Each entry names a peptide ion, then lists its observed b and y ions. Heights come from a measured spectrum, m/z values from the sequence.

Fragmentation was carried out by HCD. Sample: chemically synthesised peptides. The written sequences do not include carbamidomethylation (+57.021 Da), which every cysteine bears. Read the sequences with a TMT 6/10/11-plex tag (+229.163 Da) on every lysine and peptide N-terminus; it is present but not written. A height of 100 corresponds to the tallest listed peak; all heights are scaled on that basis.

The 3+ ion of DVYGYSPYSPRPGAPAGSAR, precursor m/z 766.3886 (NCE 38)
175.119 | 73 (y1)
246.156 | 7 (y2)
345.197 | 85 (b1)
444.266 | 45 (b2)
518.786 | 14 (y11^2)
558.299 | 26 (y6)
562.302 | 6 (y12^2)
607.329 | 28 (b3)
664.350 | 57 (b4)
686.358 | 8 (y8)
692.360 | 14 (y14^2)
735.876 | 13 (y15^2)
757.878 | 14 (b11^2)
783.411 | 100 (y9)
817.408 | 10 (y16^2)
827.414 | 40 (b5)
845.918 | 18 (y17^2)
870.433 | 14 (b14^2)
914.446 | 55 (b6)
927.450 | 26 (y18^2)
976.984 | 42 (y19^2)
982.989 | 10 (b17^2)
1026.505 | 8 (b18^2)
1062.023 | 13 (b19^2)
1174.562 | 10 (b8)

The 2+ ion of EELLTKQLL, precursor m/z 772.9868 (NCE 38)
132.102 | 2 (y1)
245.186 | 1 (y2)
359.213 | 62 (b1)
373.245 | 1 (y3)
488.255 | 95 (b2)
586.868 | 54 (b6^2)
601.339 | 65 (b3)
650.897 | 100 (b7^2)
707.440 | 46 (b8^2)
714.424 | 53 (b4)
730.502 | 21 (y4)
815.471 | 25 (b5)
831.550 | 32 (y5)
944.634 | 17 (y6)
1057.718 | 14 (y7)
1172.729 | 1 (b6)
1186.761 | 11 (y8)

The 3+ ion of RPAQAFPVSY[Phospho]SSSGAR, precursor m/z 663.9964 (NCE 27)
175.119 | 12 (y1)
193.639 | 2 (b1^2)
246.156 | 2 (y2)
277.684 | 3 (b3^2)
303.178 | 5 (y3)
341.714 | 11 (b4^2)
377.232 | 42 (b5^2)
386.271 | 3 (b1)
390.210 | 3 (y4)
447.671 | 3 (y8^2)
450.766 | 100 (b6^2)
477.242 | 4 (y5)
499.293 | 13 (b7^2)
545.732 | 42 (y10^2)
548.827 | 35 (b8^2)
564.274 | 4 (y6)
592.343 | 9 (b9^2)
619.266 | 6 (y11^2)
753.457 | 4 (b5)
757.374 | 3 (b11^2)
802.859 | 3 (y15^2)
807.303 | 4 (y7)
894.335 | 22 (y8)
900.525 | 17 (b6)
908.435 | 2 (b15^2)
993.404 | 5 (y9)
1090.456 | 32 (y10)
1237.525 | 3 (y11)

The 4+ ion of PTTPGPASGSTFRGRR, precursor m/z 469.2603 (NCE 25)
175.119 | 10 (y1)
397.883 | 85 (y11^3)
428.271 | 15 (b2)
449.241 | 100 (y13^3)
468.760 | 15 (y8^2)
512.276 | 50 (y9^2)
529.318 | 80 (b3)
547.794 | 35 (y10^2)
596.321 | 60 (y11^2)
624.831 | 55 (y12^2)
673.358 | 30 (y13^2)
683.393 | 45 (b5)

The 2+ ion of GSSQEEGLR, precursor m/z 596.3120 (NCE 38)
175.119 | 100 (y1)
287.192 | 10 (b1)
345.224 | 81 (y3)
374.224 | 12 (b2)
461.256 | 14 (b3)
474.267 | 52 (y4)
589.314 | 42 (b4)
718.357 | 71 (b5)
818.400 | 13 (y7)
847.399 | 66 (b6)
904.421 | 72 (b7)
905.432 | 39 (y8)
1017.505 | 40 (b8)

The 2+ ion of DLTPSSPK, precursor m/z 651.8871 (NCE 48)
345.197 | 100 (b1)
376.276 | 16 (y1)
458.281 | 33 (b2)
473.328 | 43 (y2)
559.329 | 20 (b3)
560.361 | 9 (y3)
647.393 | 5 (y4)
743.414 | 3 (b5)
744.445 | 13 (y5)
830.446 | 1 (b6)
845.493 | 1 (y6)

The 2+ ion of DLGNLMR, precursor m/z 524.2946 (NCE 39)
175.119 | 75 (y1)
306.159 | 7 (y2)
345.197 | 33 (b1)
419.243 | 3 (y3)
458.281 | 13 (b2)
515.303 | 25 (b3)
533.286 | 1 (y4)
590.308 | 11 (y5)
629.346 | 100 (b4)
703.392 | 72 (y6)
742.430 | 49 (b5)
873.470 | 13 (b6)

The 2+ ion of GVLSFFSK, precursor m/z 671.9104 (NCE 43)
287.192 | 100 (b1)
376.276 | 37 (y1)
386.260 | 98 (b2)
463.308 | 40 (y2)
499.344 | 45 (b3)
586.376 | 46 (b4)
610.376 | 27 (y3)
733.445 | 22 (b5)
757.445 | 16 (y4)
844.477 | 23 (y5)
880.513 | 12 (b6)
957.561 | 13 (y6)
967.545 | 5 (b7)
1056.629 | 2 (y7)

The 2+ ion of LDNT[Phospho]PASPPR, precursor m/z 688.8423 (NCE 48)
175.119 | 74 (y1)
272.172 | 23 (y2)
343.254 | 39 (b1)
369.224 | 74 (y3)
456.257 | 20 (y4)
458.281 | 100 (b2)
527.294 | 8 (y5)
572.324 | 52 (b3)
624.346 | 66 (y6)

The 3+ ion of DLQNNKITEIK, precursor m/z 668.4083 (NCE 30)
345.197 | 56 (b1)
376.276 | 53 (y1)
458.281 | 18 (b2)
489.360 | 36 (y2)
586.340 | 100 (b3)
595.400 | 18 (y6^2)
618.402 | 24 (y3)
642.887 | 99 (b7^2)
652.421 | 17 (y7^2)
693.411 | 31 (b8^2)
700.383 | 11 (b4)
709.443 | 25 (y8^2)
719.450 | 58 (y4)
757.933 | 50 (b9^2)
773.472 | 21 (y9^2)
814.475 | 20 (b10^2)
830.014 | 37 (y10^2)
832.534 | 18 (y5)

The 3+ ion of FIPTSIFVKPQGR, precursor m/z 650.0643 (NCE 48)
175.119 | 17 (y1)
232.140 | 6 (y2)
360.199 | 2 (y3)
377.239 | 100 (b1)
407.758 | 1 (y5^2)
457.252 | 31 (y4)
490.323 | 51 (b2)
530.827 | 2 (y7^2)
587.375 | 2 (b3)
630.885 | 1 (y9^2)
688.423 | 5 (b4)
729.935 | 2 (y11^2)
775.455 | 9 (b5)
814.510 | 4 (y5)
888.539 | 3 (b6)
913.578 | 4 (y6)
1035.608 | 1 (b7)
1060.646 | 5 (y7)
1260.763 | 2 (y9)
1361.810 | 1 (y10)
1458.863 | 2 (y11)

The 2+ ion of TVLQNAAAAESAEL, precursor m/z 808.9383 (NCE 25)
261.145 | 17 (y2)
332.182 | 9 (y3)
419.214 | 17 (y4)
430.286 | 9 (b2)
543.370 | 13 (b3)
548.256 | 9 (y5)
619.293 | 9 (y6)
671.429 | 22 (b4)
785.472 | 22 (b5)
856.509 | 48 (b6)
927.546 | 91 (b7)
998.583 | 100 (b8)
1069.620 | 61 (b9)
1198.663 | 52 (b10)
1285.695 | 13 (b11)
1356.732 | 13 (b12)

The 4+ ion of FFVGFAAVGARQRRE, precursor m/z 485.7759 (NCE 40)
304.162 | 7 (y2)
324.521 | 2 (y8^3)
371.879 | 6 (y10^3)
377.239 | 71 (b1)
420.902 | 3 (y11^3)
436.744 | 7 (y7^2)
486.278 | 8 (y8^2)
521.797 | 20 (y9^2)
524.307 | 100 (b2)
557.315 | 25 (y10^2)
623.375 | 19 (b3)
630.850 | 5 (y11^2)
659.360 | 18 (y12^2)
680.397 | 64 (b4)
827.465 | 10 (b5)
898.502 | 3 (b6)